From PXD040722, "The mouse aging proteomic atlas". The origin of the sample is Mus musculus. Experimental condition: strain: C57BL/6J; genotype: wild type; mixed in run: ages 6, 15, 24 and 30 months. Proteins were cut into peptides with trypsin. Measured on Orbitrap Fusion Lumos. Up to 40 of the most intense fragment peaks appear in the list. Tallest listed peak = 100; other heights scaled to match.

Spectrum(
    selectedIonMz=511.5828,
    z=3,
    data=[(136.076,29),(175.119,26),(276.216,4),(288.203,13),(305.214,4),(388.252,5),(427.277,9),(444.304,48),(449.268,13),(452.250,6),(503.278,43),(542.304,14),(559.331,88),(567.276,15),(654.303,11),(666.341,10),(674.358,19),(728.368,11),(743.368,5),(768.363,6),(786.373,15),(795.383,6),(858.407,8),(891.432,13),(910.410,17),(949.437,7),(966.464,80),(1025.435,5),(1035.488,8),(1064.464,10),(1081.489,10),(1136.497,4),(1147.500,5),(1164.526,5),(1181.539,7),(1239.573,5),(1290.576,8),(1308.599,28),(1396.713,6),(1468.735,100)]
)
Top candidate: [TMTpro]-M[Oxidation]DYEDDRLR, very high, 99%
Chemical formula: C57[13C]7H102N16[15N]2O23S
Theoretical neutral mass: 1531.7261 Da
Precursor error: +0.3 ppm
Matched intensity: 66%
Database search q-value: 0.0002
Measured neutral mass: 1531.727 Da
Order not shown by the fragments: Y3-E4
Peak labels: y4 at 559.331, y7 at 966.464, y3 at 444.304, b2-CH4SO at 503.278, Y immonium at 136.076, y1 at 175.119, y5 at 674.358, b5-CH4SO at 910.410, b2 at 567.276, y6-NH3 at 786.373, y4-NH3 at 542.304, y2 at 288.203, y8-NH3 at 1064.464, b3-CH4SO at 666.341, y8 at 1081.489, y3-NH3 at 427.277, y7-NH3 at 949.437, b7-CH4SO at 1181.539, b1 at 452.250, b4-CH4SO at 795.383, b6-CH4SO at 1025.435, cleaved tag at 305.214